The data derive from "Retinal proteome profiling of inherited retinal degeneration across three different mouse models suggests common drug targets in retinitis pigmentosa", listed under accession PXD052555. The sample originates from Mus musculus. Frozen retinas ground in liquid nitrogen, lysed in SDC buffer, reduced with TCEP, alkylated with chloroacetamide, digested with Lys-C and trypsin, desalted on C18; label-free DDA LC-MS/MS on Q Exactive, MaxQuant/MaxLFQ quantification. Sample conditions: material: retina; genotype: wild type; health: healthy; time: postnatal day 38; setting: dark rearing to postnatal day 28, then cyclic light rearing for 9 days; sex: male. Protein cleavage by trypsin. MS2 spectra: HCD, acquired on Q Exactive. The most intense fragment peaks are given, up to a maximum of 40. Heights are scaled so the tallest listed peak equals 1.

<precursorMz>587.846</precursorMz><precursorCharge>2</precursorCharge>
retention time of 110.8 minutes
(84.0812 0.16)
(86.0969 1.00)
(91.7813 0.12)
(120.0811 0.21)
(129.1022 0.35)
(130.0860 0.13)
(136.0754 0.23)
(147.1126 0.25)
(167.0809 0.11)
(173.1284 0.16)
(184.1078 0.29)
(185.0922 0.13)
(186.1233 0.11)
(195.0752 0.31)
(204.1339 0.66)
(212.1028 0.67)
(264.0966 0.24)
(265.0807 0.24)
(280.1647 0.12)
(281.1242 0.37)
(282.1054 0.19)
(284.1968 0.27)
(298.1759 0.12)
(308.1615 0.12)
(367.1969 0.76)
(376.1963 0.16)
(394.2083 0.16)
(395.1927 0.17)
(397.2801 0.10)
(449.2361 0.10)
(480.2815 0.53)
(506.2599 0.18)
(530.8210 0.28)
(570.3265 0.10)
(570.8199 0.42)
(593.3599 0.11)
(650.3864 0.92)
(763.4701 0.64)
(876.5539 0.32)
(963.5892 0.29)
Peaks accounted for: 84.0812: K-17 immonium, 86.0969: L/I immonium, 129.1022: y1-18, 130.0860: y1-17, 136.0754: Y immonium, 147.1126: y1, 167.0809: internal-PS-18, 184.1078: a2, 185.0922: internal-PS, 186.1233: y2-18, 195.0752: b2-17, 204.1339: y2, 212.1028: b2, 280.1647: internal-PSL-18, 281.1242: b3-18, 282.1054: b3-17, 284.1968: internal-LLG, 298.1759: internal-PSL, 367.1969: y3, 394.2083: b4-18, 395.1927: b4-17, 397.2801: internal-LLGI, 480.2815: y4, 530.8210: y10^2, 593.3599: y5, 650.3864: y6, 763.4701: y7, 876.5539: y8, 963.5892: y9
Best hit: NPSLLGILYGK
Conf.: 0.99
Bonds covered: 10 of 10; Protein's organism: Mus musculus; Order taken from the database: none